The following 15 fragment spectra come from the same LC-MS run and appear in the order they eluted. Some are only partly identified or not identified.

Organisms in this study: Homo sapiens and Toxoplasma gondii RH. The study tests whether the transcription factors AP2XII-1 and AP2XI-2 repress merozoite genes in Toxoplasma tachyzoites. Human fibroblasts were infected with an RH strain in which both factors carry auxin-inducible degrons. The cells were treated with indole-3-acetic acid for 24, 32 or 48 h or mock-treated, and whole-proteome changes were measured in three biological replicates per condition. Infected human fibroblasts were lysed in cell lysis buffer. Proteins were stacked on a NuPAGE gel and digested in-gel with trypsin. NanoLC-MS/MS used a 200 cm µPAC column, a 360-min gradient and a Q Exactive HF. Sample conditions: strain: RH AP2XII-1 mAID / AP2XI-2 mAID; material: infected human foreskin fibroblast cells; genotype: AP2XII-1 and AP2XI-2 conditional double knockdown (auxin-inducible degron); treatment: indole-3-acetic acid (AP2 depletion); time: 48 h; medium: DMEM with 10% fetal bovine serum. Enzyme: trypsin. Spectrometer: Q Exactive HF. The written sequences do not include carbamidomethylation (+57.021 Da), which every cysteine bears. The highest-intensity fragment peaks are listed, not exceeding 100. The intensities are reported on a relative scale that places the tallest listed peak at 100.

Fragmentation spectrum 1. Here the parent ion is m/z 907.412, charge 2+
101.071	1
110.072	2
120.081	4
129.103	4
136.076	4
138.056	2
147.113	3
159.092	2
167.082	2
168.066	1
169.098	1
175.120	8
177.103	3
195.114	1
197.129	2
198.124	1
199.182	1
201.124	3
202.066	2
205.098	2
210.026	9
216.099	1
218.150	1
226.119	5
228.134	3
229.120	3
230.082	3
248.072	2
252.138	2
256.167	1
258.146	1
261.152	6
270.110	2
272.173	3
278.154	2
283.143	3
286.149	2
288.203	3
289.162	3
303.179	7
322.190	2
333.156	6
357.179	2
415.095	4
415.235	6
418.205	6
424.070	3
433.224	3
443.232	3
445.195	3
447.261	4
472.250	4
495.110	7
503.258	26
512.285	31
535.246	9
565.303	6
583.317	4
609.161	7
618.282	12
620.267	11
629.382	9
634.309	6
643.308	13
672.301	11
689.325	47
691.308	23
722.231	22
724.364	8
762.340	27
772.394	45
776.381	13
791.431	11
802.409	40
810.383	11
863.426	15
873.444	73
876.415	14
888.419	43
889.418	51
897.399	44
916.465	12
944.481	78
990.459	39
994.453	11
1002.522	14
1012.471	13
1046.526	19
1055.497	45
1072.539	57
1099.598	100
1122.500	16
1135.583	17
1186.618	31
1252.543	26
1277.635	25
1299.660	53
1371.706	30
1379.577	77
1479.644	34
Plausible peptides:
1. GFQVEEMDLAASDENR via the M+3 peak, probability 99%
Calculated monoisotopic mass: 1809.7839 Da
Explained intensity: 18%
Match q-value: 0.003
Assigned peaks: Q immonium (101.071), F immonium (120.081), y1 (175.120), a2 (177.103), b2 (205.098), y2 (289.162), b3 (333.156), y3 (418.205), y5 (620.267), b6-H2O (672.301), y6 (691.308), y7 (762.340), precursor-NH3 2+ (897.399), y9 (990.459), y12 (1379.577)

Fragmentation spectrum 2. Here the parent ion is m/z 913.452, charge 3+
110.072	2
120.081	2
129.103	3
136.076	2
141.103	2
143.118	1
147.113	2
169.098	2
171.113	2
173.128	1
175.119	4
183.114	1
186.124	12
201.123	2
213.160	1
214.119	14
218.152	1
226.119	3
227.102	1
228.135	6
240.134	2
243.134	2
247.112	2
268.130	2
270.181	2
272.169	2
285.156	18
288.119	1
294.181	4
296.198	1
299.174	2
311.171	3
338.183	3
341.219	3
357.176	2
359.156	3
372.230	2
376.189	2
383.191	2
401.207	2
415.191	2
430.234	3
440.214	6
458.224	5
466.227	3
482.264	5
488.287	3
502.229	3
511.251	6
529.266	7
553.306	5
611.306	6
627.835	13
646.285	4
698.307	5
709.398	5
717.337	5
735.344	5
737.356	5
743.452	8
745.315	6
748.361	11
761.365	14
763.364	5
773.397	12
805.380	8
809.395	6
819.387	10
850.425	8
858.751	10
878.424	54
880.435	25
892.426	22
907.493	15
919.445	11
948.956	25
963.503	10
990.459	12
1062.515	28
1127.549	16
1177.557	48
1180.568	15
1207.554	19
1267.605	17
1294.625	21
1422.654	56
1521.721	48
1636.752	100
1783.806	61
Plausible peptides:
1. NVAVTEGAVLFDVTDNESKHEYTAK via the M+1 peak, probability 99%
Calculated monoisotopic mass: 2736.3243 Da
Explained intensity: 53%
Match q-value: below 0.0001
Protein match: Protein kinase (Incomplete catalytic triad) (BN1205_021530, B6KDU5)
Taxon: Toxoplasma gondii
Assigned peaks: H immonium (110.072), F immonium (120.081), y1-H2O (129.103), Y immonium (136.076), int. VA-CO (143.118), y1 (147.113), int. VA (171.113), a2 (186.124), y2-NH3 (201.123), int. VL (213.160), b2 (214.119), y2 (218.152), int. GAV (228.135), b3-NH3 (268.130), int. VAV (270.181), b3 (285.156), int. TEG (288.119), int. GAVL (341.219), int. EGAV (357.176), int. TEGA (359.156), int. LFD (376.189), int. AVTE (401.207), y4 (482.264), y5 (611.306), y6 (748.361), y13 2+ (761.365), y16 2+ (948.956), y19 2+ (1062.515), y21 2+ (1177.557), y12 (1422.654), y13 (1521.721), y14 (1636.752), y15 (1783.806)

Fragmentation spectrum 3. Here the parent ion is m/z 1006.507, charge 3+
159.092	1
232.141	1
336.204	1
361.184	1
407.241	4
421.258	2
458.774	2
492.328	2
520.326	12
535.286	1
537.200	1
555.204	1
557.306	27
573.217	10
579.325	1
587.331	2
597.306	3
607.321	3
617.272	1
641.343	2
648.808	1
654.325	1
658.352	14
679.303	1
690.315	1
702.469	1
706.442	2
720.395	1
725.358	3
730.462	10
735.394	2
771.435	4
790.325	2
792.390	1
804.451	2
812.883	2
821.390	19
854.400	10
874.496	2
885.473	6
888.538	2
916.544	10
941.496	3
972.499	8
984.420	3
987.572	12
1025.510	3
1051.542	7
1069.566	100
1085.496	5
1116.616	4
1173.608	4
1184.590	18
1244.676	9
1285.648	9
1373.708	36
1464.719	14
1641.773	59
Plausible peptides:
1. VHVALPLWAEGAEPGDSTDPSNLTPVEGR via the M+3 peak, probability 99%
Calculated monoisotopic mass: 3013.4781 Da
Explained intensity: 83%
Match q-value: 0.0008
Protein match: Uncharacterized protein (TGRH88_074930, A0A7J6K2J5)
Taxon: Toxoplasma gondii
Assigned peaks: W immonium (159.092), y2 (232.141), b3 (336.204), y3 (361.184), b4 (407.241), int. HVAL (421.258), b8 2+ (458.774), a5 (492.328), b5 (520.326), y10 2+ (535.286), y5 (557.306), int. PGDSTD (573.217), b11 2+ (587.331), int. PLWAE (597.306), int. PLWAEG (654.325), y6 (658.352), a7 (702.469), b7 (730.462), y7 (771.435), y16-NH3 2+ (812.883), y16 2+ (821.390), y8 (885.473), b8 (916.544), b9 (987.572), y10-H2O (1051.542), y10 (1069.566), b10 (1116.616), y11 (1184.590), b12 (1244.676), y12 (1285.648), b13 (1373.708), y16 (1641.773)

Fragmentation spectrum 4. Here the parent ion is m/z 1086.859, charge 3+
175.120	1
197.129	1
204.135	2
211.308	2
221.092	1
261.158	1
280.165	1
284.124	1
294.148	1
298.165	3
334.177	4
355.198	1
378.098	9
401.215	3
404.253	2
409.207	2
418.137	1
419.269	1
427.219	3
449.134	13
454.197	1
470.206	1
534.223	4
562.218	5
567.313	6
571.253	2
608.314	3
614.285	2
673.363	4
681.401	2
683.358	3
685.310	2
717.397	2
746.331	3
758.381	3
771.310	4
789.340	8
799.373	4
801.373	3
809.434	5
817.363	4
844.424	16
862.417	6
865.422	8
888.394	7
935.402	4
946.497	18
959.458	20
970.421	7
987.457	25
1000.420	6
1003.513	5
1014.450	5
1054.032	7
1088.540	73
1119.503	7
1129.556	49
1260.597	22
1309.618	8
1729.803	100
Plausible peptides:
1. CAADAQTAVVPVTEIPEGWMGLDNGPQTTAR via the M+3 peak, probability 90%
Calculated monoisotopic mass: 3254.5336 Da
Explained intensity: 51%
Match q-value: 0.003
Assigned peaks: y1 (175.120), int. VP (197.129), int. PEG (284.124), b4 (418.137), int. PVTE (427.219), int. PEGW (470.206), y6 (673.363), b8-H2O (771.310), y8 (844.424), b9 (888.394), y9 (959.458), b10-NH3 (970.421), b10 (987.457), y11 (1129.556), y12 (1260.597), y16 (1729.803)

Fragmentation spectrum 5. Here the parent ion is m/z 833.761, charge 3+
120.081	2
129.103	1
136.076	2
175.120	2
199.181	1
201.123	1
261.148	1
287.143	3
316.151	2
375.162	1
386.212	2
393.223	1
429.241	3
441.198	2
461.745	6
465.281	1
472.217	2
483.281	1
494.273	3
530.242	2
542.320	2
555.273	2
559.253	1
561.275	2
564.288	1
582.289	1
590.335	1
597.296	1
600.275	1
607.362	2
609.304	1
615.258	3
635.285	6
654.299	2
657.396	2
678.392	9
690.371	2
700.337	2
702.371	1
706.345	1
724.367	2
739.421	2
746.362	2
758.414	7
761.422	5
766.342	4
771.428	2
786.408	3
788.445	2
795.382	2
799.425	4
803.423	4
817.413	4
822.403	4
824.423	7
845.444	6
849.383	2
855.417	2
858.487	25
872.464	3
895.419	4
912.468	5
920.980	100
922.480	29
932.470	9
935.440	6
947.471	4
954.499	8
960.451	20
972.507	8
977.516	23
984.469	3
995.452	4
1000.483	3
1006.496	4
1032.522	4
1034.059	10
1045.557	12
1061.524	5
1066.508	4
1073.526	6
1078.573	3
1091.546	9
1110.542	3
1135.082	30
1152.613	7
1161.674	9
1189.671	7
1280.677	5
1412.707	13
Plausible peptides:
1. FSLSLVHSTPVEDYPM(ox)ALTAFR via the M+2 peak, probability 90%
Calculated monoisotopic mass: 2496.2359 Da
Explained intensity: 21%
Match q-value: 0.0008
Protein match: Putative splicing factor 3b, subunit 3 (BN1205_024620, B9PGZ9)
Taxon: Toxoplasma gondii
Assigned peaks: F immonium (120.081), Y immonium (136.076), y1 (175.120), y3 (393.223), y8 2+ (461.745), y4 (494.273), y5-NH3 (590.335), y5 (607.362), y6 (678.392), y8-CH4SO (858.487), y8 (922.480), b9-H2O (954.499), b9 (972.507), b13 (1412.707)

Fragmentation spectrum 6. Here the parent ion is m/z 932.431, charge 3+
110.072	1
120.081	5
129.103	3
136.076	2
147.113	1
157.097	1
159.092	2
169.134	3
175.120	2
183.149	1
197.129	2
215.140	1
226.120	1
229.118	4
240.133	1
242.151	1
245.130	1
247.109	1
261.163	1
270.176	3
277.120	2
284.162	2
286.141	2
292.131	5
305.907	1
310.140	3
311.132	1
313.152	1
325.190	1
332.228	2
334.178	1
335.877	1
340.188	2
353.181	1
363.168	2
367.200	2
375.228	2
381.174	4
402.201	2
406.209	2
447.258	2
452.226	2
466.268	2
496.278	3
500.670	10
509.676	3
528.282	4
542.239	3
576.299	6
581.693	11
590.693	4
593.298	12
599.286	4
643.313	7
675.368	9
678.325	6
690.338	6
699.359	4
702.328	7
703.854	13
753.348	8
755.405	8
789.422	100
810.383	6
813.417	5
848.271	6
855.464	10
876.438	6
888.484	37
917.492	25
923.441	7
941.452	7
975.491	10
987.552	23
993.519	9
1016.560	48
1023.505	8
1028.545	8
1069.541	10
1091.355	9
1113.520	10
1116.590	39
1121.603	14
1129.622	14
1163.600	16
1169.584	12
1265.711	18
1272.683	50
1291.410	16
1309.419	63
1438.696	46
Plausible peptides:
1. SPEDDSGCCTAEVLGVEVVPVSMLDK via the M+2 peak, probability 90%
Calculated monoisotopic mass: 2792.2554 Da
Explained intensity: 46%
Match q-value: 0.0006
Protein match: ATP synthase (TGVEG_226000, B6KEJ0)
Taxon: Toxoplasma gondii
Assigned peaks: y1-H2O (129.103), y1 (147.113), a2 (157.097), int. VP-CO (169.134), int. VP (197.129), int. EV (229.118), int. ML (245.130), int. PVS (284.162), a3 (286.141), y3 (375.228), int. PVSML (528.282), y5 (593.298), int. PVSMLD (643.313), y7 (789.422), b8 (848.271), y8 (888.484), y9 (987.552), b10-H2O (1091.355), y10 (1116.590), y12 (1272.683), b12-H2O (1291.410), b12 (1309.419)

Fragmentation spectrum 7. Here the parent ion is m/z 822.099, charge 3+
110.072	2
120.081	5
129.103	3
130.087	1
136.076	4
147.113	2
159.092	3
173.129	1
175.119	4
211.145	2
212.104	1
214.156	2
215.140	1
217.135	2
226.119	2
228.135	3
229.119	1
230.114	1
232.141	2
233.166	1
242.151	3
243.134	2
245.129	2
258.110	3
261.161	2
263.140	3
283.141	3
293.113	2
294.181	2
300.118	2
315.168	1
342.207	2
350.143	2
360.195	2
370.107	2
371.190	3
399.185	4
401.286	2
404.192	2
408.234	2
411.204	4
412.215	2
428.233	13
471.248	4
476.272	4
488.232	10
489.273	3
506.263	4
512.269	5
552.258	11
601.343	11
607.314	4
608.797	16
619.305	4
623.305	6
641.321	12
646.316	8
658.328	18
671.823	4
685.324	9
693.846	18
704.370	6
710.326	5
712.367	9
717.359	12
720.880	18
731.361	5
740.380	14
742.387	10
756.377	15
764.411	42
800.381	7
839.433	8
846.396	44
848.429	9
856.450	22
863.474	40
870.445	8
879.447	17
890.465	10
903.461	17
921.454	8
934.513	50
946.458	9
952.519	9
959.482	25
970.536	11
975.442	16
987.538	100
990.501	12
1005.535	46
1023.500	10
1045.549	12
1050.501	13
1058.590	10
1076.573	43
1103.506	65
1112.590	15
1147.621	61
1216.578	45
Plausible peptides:
1. RVSTSDAEEQLVAAAAVYIQQGR via the M+2 peak, probability 99%
Calculated monoisotopic mass: 2461.2561 Da
Explained intensity: 53%
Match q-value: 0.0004
Protein match: Alpha-soluble NSF attachment protein, putative (BN1205_071080, B9PQH9)
Taxon: Toxoplasma gondii
Assigned peaks: Y immonium (136.076), y1 (175.119), int. QL-CO (214.156), int. EQ-CO (230.114), y2 (232.141), int. QL (242.151), int. EQ (258.110), int. VY (263.140), y3 (360.195), b9 2+ (488.232), b10 2+ (552.258), y5 (601.343), b11 2+ (608.797), b6 (646.316), b12 2+ (658.328), b13-NH3 2+ (685.324), b13 2+ (693.846), b7 (717.359), b15-NH3 2+ (756.377), y6 (764.411), b8 (846.396), y7 (863.474), y8 (934.513), b9 (975.442), y9 (1005.535), y10 (1076.573), b10 (1103.506), y11 (1147.621), b11 (1216.578)

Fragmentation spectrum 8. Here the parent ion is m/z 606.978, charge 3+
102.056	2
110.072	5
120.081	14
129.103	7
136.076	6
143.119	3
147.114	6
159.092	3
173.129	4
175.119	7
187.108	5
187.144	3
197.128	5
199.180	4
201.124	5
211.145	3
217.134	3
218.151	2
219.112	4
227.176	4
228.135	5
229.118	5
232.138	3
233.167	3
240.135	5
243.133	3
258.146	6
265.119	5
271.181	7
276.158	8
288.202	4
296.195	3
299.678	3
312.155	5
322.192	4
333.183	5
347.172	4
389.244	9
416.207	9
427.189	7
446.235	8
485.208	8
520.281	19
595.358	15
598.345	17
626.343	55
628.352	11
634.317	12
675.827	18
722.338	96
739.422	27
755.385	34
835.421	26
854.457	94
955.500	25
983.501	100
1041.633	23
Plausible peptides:
1. VCRPLLDEISDMLEK via the M+1 peak, probability 99%
Calculated monoisotopic mass: 1816.9063 Da
Explained intensity: 66%
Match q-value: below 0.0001
Protein match: Glycolipid transfer protein GLTP (BN1205_053620, B9PYZ6)
Taxon: Toxoplasma gondii
Assigned peaks: E immonium (102.056), y1-H2O (129.103), y1 (147.114), int. IS-CO (173.129), int. LL-CO (199.180), int. IS (201.124), int. PL (211.145), int. LL (227.176), int. LD (229.118), int. EI (243.133), y2-H2O (258.146), y2 (276.158), y3 (389.244), b3 (416.207), y4 (520.281), b5 (626.343), y6 (722.338), b6 (739.422), y7 (835.421), b7 (854.457), a8 (955.500), b8 (983.501)

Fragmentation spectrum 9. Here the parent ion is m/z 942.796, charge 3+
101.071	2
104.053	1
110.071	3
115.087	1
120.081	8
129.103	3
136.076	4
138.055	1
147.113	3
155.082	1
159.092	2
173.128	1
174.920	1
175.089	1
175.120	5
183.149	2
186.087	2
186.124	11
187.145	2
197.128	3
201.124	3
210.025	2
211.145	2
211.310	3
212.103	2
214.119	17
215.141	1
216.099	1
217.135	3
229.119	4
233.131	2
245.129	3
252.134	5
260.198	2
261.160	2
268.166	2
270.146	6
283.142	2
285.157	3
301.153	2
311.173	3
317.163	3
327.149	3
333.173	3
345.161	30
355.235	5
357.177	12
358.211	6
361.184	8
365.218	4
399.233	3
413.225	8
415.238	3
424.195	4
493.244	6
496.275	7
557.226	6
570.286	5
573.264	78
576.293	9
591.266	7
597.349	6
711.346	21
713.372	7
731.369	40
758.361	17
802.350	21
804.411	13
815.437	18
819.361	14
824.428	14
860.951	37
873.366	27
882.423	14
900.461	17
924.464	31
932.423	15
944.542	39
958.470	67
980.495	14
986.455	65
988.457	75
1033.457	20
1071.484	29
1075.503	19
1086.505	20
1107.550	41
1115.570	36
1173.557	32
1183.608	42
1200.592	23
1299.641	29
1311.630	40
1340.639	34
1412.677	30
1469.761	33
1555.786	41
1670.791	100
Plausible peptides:
1. GALDLAFQEADSHGLTLVIANDPDADR via the M+2 peak, probability 30%
2. GALDLAFQ(deam)EADSHGLTLVIANDPDADR via the M+1 peak, probability 15%
Deamidation and a 13C precursor both add about 1 Da.
Assigned peaks for the first candidate: a2 (101.071), H immonium (110.071), F immonium (120.081), y1 (175.120), b4 (357.177), y3 (361.184), y5 (573.264), y8 (873.366), y9 (986.455), y12 (1299.641), y14 (1469.761)

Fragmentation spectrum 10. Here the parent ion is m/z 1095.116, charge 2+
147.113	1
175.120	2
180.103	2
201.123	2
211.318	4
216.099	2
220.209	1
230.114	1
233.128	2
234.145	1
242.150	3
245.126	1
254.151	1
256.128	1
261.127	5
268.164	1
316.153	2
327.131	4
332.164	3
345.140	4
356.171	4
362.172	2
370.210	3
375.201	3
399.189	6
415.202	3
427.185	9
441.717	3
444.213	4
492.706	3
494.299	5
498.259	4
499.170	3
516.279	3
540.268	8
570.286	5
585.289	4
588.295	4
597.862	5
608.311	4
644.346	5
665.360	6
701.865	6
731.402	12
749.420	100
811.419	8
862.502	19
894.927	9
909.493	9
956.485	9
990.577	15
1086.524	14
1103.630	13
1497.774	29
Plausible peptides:
1. QTDVLSALQQIQLPSAFLSK via the M+2 peak, probability 98%
Calculated monoisotopic mass: 2186.1947 Da
Explained intensity: 57%
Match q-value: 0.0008
Protein match: RNA pseudouridine synthase domain containing protein (BN1205_108140, B9QMH6)
Taxon: Toxoplasma gondii
Assigned peaks: y1 (147.113), int. LS (201.123), b2 (230.114), y2 (234.145), int. LQ (242.150), int. PSA (256.128), int. TDV (316.153), b3-H2O (327.131), b3 (345.140), int. LQQ (370.210), b4-NH3 (427.185), b4 (444.213), y4 (494.299), int. PSAFL (516.279), b5-NH3 (540.268), y7-H2O (731.402), y7 (749.420), b8-NH3 (811.419), y8 (862.502), y9 (990.577), y10 (1103.630)

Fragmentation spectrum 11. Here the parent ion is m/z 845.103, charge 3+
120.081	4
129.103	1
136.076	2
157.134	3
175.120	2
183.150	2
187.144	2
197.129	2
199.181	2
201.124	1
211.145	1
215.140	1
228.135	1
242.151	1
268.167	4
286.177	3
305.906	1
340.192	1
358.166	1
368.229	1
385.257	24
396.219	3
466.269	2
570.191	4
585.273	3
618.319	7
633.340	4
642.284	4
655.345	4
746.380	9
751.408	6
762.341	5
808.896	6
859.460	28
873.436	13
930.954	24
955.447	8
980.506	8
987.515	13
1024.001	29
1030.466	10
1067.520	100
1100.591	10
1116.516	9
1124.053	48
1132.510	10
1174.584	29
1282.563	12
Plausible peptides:
1. ALTLSSVDEDERDVELLFDPLR via the M+1 peak, probability 90%
Calculated monoisotopic mass: 2531.2755 Da
Explained intensity: 64%
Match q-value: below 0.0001
Protein match: Sec7 domain-containing protein (TGRH88_047860, A0A7J6K206)
Taxon: Toxoplasma gondii
Assigned peaks: F immonium (120.081), a2 (157.134), y1 (175.120), int. PL-CO (183.150), int. LT-CO (187.144), int. LT-H2O (197.129), int. LS (201.124), int. PL (211.145), int. LT (215.140), b3-H2O (268.167), b3 (286.177), y3-NH3 (368.229), y3 (385.257), y12 2+ (751.408), y14 2+ (873.436), y15 2+ (930.954), y17 2+ (1024.001), y18 2+ (1067.520), y19 2+ (1124.053), y20 2+ (1174.584)

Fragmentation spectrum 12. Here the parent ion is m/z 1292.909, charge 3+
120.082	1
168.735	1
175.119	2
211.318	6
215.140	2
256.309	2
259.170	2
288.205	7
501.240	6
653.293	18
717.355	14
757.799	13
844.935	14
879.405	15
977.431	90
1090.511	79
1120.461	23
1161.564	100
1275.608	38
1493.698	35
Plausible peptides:
1. THGEDIFGSSDSASGDTGFADDLTSELALMEQDADLR via the M+3 peak, probability 60%
Assigned peaks: F immonium (120.082), y1 (175.119), int. LT (215.140), y2 (288.205), b6 (653.293), y6 (717.355), y8 (977.431), y9 (1090.511), y10 (1161.564)

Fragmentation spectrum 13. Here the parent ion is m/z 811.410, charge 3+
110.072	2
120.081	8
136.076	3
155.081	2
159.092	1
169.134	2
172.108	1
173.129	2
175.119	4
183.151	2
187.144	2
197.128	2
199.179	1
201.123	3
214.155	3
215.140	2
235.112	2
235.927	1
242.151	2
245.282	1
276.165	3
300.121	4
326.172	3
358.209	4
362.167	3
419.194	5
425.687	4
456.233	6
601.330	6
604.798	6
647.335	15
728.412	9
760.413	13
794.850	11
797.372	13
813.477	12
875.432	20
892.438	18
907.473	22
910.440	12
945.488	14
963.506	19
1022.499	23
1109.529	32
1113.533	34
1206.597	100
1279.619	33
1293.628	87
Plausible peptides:
1. QILYGTTDFVSPSDFLEELTR via the M+1 peak, probability 99%
Calculated monoisotopic mass: 2430.1955 Da
Explained intensity: 63%
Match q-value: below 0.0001
Protein match: Sec1 family protein (TGRH88_024470, A0A7J6KAB0)
Taxon: Toxoplasma gondii
Assigned peaks: F immonium (120.081), Y immonium (136.076), y1 (175.119), int. LT-CO (187.144), int. LT-H2O (197.128), a2 (214.155), int. LT (215.140), b2 (242.151), y2 (276.165), int. PSD (300.121), int. DFV (362.167), y5 (647.335), y6 (760.413), b8-NH3 (875.432), b8 (892.438), y7 (907.473), y8 (1022.499), y9 (1109.529), y10 (1206.597), y11 (1293.628)

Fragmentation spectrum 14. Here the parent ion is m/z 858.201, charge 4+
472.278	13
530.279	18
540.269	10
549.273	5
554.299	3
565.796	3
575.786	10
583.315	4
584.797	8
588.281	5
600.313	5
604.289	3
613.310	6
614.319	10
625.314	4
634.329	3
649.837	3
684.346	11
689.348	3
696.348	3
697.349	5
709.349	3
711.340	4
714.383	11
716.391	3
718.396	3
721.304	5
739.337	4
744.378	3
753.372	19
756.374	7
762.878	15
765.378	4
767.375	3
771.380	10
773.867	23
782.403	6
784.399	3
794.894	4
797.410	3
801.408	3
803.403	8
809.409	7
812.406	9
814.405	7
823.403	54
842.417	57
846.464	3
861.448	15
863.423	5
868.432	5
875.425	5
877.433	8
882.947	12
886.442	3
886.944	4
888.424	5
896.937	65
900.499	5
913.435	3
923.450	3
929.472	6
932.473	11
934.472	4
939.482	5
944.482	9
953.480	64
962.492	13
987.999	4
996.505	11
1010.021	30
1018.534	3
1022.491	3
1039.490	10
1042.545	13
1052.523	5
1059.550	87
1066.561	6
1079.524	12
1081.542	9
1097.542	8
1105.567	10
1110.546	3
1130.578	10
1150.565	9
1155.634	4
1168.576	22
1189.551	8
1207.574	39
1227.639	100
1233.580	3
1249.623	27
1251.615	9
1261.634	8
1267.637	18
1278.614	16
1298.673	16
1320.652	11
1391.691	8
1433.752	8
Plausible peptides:
1. LQSHFASAPGTAVQEVFLLLAPAPTFNQPVEK and a sodium ion in place of a proton (+21.982 Da), position not fixed by the fragments, probability 90%
Protein match: Dense granule protein GRA12 (BN1205_082410, B9QDT9)
Taxon: Toxoplasma gondii
Assigned peaks: y4 (472.278), y9 2+ (530.279), b11-H2O 2+ (540.269), b11 2+ (549.273), y10 2+ (565.796), b12-H2O 2+ (575.786), y5-NH3 (583.315), b12 2+ (584.797), int. PTFNQ (588.281), b5 (613.310), y11 2+ (614.319), b13-H2O 2+ (625.314), b13 2+ (634.329), y12 2+ (649.837), b6 (684.346), b14-H2O 2+ (689.348), y6-NH3 (697.349), y6 (714.383), b7-H2O (753.372), b7 (771.380), b15 2+ (773.867), b16-H2O 2+ (814.405), b16 2+ (823.403), b8 (842.417), y7 (861.448), b17-NH3 2+ (888.424), b17 2+ (896.937), y8-H2O (944.482), b18 2+ (953.480), y8 (962.492), b19 2+ (1010.021), y9 (1059.550), b20 2+ (1066.561), b11-H2O (1079.524), b11 (1097.542), y10 (1130.578), b12-H2O (1150.565), b12 (1168.576), y11 (1227.639), b13-H2O (1249.623), b13 (1267.637), y12 (1298.673)

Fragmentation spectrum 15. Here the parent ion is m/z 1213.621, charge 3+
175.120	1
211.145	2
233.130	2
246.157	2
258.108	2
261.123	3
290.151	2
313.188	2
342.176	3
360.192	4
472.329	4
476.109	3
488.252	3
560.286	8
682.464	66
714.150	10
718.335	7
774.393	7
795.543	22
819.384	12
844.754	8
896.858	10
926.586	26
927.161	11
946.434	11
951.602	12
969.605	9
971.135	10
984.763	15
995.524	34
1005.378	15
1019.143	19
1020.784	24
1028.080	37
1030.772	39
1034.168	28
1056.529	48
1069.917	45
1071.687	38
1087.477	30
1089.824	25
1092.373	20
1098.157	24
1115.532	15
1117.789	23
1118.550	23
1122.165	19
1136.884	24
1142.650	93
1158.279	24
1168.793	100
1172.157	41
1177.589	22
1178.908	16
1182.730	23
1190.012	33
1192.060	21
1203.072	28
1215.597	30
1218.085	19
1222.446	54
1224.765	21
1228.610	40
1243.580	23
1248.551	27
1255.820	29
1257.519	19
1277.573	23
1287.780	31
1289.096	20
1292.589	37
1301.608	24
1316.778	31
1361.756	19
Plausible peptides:
1. FAAAQAIGQMSLDQTPYVQEQFASEMLPLLIAR via the M+1 peak, probability 50%
Assigned peaks: y1 (175.120), y2 (246.157), b3 (290.151), y4 (472.329), b6 (560.286), y6 (682.464), y7 (795.543), y8 (926.586), y17-H2O 2+ (995.524), y10 (1142.650)